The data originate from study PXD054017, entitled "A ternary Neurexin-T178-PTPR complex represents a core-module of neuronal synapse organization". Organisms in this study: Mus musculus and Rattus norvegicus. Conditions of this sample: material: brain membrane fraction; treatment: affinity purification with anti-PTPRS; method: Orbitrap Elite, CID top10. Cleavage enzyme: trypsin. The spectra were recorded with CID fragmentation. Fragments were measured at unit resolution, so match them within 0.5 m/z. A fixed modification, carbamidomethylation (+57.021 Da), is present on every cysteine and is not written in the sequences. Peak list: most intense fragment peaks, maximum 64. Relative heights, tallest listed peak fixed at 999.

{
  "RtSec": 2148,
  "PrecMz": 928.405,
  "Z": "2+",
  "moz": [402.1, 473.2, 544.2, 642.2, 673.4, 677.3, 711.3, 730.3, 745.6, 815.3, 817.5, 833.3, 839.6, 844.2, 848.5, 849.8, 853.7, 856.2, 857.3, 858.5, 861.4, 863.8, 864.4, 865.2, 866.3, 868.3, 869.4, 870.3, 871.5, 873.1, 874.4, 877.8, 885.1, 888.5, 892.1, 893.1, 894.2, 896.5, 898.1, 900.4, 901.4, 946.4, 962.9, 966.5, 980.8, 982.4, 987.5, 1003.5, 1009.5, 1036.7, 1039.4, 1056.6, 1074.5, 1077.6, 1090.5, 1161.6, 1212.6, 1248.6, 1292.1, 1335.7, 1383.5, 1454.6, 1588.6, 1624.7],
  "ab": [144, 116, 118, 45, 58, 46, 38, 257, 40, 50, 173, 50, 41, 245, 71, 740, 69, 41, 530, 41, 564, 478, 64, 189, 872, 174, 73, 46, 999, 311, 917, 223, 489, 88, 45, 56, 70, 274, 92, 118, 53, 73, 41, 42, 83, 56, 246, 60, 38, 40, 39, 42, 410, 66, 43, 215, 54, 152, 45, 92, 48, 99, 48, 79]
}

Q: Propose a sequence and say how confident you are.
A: ACDSSSSSSLGSGEAAGLGR [99%]

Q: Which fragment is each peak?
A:
y4+ 402.1
y5+ 473.2
y6+ 544.2
y7+ 673.4
b7-H2O+ 677.3
y8+ 730.3
y9+ 817.5
y10-NH3+ 857.3
y10-NH3+ M+1 858.5
y10+ 874.4
y19++ 893.1
b10+ 982.4
y11+ 987.5
b11+ 1039.4
y12-H2O+ 1056.6
y12+ 1074.5
y13+ 1161.6
y14+ 1248.6
y15+ 1335.7
b15+ 1383.5
b16+ 1454.6

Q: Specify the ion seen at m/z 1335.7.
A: mz=1335.7; ion=y15+; description=the last 15 residues (SSSSLGSGEAAGLGR), charge 1+

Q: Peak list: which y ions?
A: y4, y5, y6, y7, y8, y9, y10, y11, y12, y13, y14, y15 and y19.

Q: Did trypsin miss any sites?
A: There are none.